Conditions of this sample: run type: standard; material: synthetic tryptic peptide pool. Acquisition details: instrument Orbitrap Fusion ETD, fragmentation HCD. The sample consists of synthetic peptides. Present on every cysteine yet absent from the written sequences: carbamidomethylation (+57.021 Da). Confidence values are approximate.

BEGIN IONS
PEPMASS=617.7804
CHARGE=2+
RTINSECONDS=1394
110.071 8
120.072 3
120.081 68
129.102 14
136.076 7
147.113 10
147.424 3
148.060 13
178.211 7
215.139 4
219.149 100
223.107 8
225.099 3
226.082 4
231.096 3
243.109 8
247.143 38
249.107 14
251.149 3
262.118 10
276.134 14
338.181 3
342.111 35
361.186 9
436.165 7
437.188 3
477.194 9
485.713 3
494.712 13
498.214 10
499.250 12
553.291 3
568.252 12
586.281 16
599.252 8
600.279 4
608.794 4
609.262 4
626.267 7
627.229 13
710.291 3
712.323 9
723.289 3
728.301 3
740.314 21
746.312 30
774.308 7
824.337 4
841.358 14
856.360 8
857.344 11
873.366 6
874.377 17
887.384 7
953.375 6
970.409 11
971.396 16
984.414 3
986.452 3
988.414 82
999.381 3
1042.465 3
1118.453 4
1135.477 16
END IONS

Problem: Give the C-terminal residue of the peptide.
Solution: Glutamate (E).

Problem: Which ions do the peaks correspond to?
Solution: y1+ 148.060, y2+ 249.107, y4+ 499.250, y5+ 586.281, y6+ 746.312, y7+ 874.377, y8+ 988.414, y8++ 494.712, y9+ 1135.477, b2+ 247.143, b3+ 361.186, b7+ 873.366, b7++ 437.188, b8+ 986.452, y2-H2O+ 231.096, y6-H2O+ 728.301, y7-NH3+ 857.344, y8-H2O+ 970.409, y8-NH3+ 971.396, y9-NH3+ 1118.453, a2+ 219.149, p-NH3++ 609.262, internal-LT 215.139, internal-SH 225.099, internal-NQ 243.109, internal-HL 251.149, internal-FN 262.118, internal-SHL 338.181, internal-CSHL 498.214, imm. H 110.071, imm. F 120.081

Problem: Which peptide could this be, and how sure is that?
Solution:
1. VFNQCSHLTE, 0.99

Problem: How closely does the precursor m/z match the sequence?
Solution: The expected m/z is 617.7797, making the error +1.2 ppm.

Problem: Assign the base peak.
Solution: For m/z 219.149, the assignment is a2+: the first 2 residues (VF), charge 1+, minus CO.